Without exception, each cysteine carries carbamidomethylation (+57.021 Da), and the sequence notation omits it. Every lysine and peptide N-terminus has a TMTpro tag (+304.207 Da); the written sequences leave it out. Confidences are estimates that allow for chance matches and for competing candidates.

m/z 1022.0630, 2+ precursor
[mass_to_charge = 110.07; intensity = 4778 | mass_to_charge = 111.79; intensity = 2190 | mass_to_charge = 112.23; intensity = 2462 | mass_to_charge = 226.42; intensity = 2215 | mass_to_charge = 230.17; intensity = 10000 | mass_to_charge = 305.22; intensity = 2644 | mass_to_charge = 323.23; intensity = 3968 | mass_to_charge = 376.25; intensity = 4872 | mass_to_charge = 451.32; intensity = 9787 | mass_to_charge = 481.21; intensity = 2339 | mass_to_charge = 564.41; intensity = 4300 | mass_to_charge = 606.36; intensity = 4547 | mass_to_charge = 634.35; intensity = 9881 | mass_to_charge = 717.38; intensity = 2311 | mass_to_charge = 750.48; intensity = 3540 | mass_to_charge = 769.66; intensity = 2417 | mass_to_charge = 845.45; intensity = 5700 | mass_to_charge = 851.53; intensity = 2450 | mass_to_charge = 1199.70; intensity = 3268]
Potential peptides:
  ASGNPNPSYTWLK (99%)
Molecular formula: C81[13C]14H145N19[15N]4O26 | Theoretical neutral mass: 2042.1082 Da | Matched intensity: 57% | Species: Mus musculus
Marked peaks: 451.32: y(1) | 564.41: y(2) | 750.48: y(3) | 851.53: y(4) | 376.25: b(1) | 634.35: b(4) | 845.45: b(6) | 606.36: a(4) | 305.22: tag ion

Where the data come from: The biological source of the sample is Mus musculus. Experimental condition: material: medial prefrontal cortex. The peptides come from proteins digested with trypsin. Instrument: Orbitrap Fusion Lumos.